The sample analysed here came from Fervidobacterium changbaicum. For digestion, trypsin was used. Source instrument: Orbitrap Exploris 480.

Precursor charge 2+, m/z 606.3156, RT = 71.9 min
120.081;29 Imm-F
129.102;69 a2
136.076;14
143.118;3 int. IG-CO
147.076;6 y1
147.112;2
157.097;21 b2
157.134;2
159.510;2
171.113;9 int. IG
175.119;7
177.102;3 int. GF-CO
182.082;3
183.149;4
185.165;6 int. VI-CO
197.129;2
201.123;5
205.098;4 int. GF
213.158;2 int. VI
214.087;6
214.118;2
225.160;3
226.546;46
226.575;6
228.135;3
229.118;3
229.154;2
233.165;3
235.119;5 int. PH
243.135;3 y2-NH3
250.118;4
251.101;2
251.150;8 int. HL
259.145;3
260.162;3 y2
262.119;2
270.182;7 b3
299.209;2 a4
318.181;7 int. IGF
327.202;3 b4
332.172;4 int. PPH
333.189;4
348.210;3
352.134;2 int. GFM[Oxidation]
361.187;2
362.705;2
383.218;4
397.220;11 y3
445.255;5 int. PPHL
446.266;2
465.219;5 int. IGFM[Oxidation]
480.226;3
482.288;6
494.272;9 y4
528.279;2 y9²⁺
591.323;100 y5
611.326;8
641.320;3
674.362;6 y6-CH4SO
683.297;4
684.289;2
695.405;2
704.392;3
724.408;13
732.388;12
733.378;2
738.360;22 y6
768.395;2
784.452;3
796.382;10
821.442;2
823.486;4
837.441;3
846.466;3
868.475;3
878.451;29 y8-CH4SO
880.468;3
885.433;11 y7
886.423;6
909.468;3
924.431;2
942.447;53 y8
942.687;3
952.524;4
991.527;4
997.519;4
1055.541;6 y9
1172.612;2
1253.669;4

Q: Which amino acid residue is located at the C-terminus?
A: Glutamine, Q.

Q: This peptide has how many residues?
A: A total of 11 residues.

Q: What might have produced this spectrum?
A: GVIGFM[Oxidation]PPHLQ
Assignment confidence: 0.99